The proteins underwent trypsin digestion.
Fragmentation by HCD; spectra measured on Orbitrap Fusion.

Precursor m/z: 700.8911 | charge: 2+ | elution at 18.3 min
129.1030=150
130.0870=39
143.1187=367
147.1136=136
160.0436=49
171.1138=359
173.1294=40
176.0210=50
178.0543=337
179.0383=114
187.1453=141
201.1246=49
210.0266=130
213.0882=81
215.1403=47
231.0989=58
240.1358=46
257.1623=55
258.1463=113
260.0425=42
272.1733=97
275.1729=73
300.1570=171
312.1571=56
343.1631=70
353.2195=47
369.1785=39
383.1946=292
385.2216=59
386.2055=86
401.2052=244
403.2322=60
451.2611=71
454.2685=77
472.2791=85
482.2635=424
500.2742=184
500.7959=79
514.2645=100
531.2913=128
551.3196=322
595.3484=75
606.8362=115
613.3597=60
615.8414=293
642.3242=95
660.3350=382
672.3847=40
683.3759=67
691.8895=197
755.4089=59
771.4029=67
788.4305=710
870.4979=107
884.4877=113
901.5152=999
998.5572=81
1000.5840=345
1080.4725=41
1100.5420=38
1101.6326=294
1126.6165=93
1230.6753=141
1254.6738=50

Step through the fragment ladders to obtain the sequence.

Taking the precursor at m/z 700.8911 with its charge of 2+, we get a neutral mass of 1399.768 Da.

y series, read from the C-terminus, starting from water plus a proton (19.018):
y1 147.1136: +128.0958 = K
y2 275.1729: +128.0593 = Q
y3 403.2322: +128.0593 = Q
y4 531.2913: +128.0591 = Q
y5 660.3350: +129.0437 = E
y6 788.4305: +128.0955 = K
y7 901.5152: +113.0847 = L/I
y8 1000.5840: +99.0688 = V
y9 1101.6326: +101.0486 = T
y10 1230.6753: +129.0427 = E
MH+ - last y ion: 170.10 = a gap (could be A + V, or G + L/I, in either order)

Starting from a proton (1.007), the b series reads from the N-terminus:
b2 171.1138: +170.1065 = a gap (could be A + V, or G + L/I, in either order)
b3 300.1570: +129.0432 = E
b4 401.2052: +101.0482 = T
b5 500.2742: +99.0690 = V
b6 613.3597: +113.0855 = L/I
b8 870.4979: +257.1382 = a gap (could be E + K, or R + T, in either order)
b9 998.5572: +128.0593 = Q
b10 1126.6165: +128.0593 = Q
b11 1254.6738: +128.0573 = Q
Final b -> MH+ less water: 128.09 = K

These singly charged ions give only part of the sequence: <170.1065>ETVLKEQQQK. L stands for leucine or isoleucine, which have the same mass.

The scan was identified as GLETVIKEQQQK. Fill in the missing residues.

170.1065 = GL (calculated 170.106)
The whole peptide comes to 1399.767 Da, against 1399.768 measured.

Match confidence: 0.99
Identified fragments: 901.5152 y7 | 788.4305 y6 | 482.2635 b5-H2O | 660.3350 y5 | 143.1187 a2 | 171.1138 b2 | 1000.5840 y8 | 551.3196 y9²⁺ | 1101.6326 y9 | 615.8414 y10²⁺ | 383.1946 b4-H2O | 401.2052 b4 | 691.8895 parent-H2O²⁺ | 500.2742 b5 | 300.1570 b3 | 129.1030 y1-H2O | 1230.6753 y10 | 147.1136 y1 | 531.2913 y4 | 606.8362 y10-H2O²⁺ | 258.1463 y2-NH3 | 884.4877 y7-NH3 | 870.4979 b8 | 514.2645 y4-NH3 | 642.3242 y5-H2O | 1126.6165 b10 | 386.2055 y3-NH3 | 472.2791 a5 | 998.5572 b9 | 213.0882 internal-ET-H2O | 500.7959 y8²⁺ | 595.3484 b6-H2O | 275.1729 y2 | 451.2611 y7²⁺ | 771.4029 y6-NH3 | 403.2322 y3 | 613.3597 b6 | 385.2216 y3-H2O | 231.0989 internal-ET | 257.1623 y2-H2O | 1254.6738 b11 | 201.1246 internal-TV | 173.1294 internal-TV-CO | 672.3847 y11²⁺ | 130.0870 y1-NH3